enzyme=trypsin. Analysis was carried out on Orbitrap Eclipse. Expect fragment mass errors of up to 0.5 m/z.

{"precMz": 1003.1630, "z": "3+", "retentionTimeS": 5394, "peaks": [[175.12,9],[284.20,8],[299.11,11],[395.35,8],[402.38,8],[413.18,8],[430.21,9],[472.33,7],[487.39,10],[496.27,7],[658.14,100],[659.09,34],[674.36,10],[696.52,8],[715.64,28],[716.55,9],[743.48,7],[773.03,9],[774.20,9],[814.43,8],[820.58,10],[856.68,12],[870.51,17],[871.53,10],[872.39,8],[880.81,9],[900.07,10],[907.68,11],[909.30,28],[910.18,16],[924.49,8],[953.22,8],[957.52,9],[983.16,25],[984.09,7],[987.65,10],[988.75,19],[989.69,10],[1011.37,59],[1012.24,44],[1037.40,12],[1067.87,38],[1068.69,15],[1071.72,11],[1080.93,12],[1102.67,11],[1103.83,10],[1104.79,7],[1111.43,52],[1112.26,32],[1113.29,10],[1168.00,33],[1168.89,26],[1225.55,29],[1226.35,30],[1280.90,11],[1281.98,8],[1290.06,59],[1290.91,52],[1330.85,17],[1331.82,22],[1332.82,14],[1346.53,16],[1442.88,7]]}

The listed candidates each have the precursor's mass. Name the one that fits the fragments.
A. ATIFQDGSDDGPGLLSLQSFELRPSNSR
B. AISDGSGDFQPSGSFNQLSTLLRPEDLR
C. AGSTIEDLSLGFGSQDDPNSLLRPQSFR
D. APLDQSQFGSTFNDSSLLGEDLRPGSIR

Result: C, AGSTIEDLSLGFGSQDDPNSLLRPQSFR. The matched b and y ions number 4 for A, 3 for B, 18 for C and 2 for D.

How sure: high
Fragment matches:
y1	175.12
b4-H2O	299.11
b5	430.21
y11++	658.14
b7	674.36
y12++	715.64
y13++ or y21-H2O+++	773.03
y15++	880.81
y16-H2O++	900.07
y16++	909.30
b19++	953.22
b10 or b20-H2O++	987.65
y18++	1011.37
y19++	1067.87
y20++	1111.43
y21++	1168.00
y22++	1225.55
y23++	1290.06
y24++	1346.53